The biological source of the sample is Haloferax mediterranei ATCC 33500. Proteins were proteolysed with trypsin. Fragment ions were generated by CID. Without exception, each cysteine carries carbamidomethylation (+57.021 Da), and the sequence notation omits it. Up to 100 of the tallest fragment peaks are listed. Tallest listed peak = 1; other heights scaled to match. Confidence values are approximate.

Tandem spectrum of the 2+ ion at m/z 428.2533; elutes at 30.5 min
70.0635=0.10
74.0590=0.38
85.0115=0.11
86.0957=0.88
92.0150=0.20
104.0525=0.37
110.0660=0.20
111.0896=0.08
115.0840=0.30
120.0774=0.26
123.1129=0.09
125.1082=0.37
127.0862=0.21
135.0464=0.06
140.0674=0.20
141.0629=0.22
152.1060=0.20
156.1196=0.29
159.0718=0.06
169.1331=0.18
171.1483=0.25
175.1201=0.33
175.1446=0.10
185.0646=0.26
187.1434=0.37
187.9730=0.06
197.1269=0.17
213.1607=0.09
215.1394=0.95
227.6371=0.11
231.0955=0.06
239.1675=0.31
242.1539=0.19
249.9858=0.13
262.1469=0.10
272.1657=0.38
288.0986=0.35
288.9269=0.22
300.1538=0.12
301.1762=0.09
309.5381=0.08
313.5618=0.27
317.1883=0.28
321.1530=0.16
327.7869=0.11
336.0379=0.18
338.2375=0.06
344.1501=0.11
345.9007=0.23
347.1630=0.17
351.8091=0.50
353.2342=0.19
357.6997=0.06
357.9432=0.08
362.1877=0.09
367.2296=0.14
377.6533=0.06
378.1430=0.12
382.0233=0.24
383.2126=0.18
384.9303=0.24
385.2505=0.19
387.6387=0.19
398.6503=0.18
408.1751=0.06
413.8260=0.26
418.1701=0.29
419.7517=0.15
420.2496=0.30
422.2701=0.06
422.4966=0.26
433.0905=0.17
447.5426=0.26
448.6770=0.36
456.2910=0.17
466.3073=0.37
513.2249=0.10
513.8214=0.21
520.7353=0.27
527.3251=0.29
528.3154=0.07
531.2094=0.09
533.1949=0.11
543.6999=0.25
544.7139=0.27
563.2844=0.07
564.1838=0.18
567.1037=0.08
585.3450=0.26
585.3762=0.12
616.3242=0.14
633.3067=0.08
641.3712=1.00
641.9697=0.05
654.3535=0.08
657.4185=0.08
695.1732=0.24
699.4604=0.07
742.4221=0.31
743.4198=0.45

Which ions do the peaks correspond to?
641.3712 -> y7, 215.1394 -> b2, 86.0957 -> immonium L/I, 272.1657 -> b3, 74.0590 -> immonium T, 187.1434 -> a2, 175.1201 -> y1, 742.4221 -> y8, 527.3251 -> y5, 385.2505 -> y3, 456.2910 -> y4, 197.1269 -> b2-H2O, 70.0635 -> immonium P

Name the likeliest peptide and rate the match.
LTGGAALPR
Confidence: very likely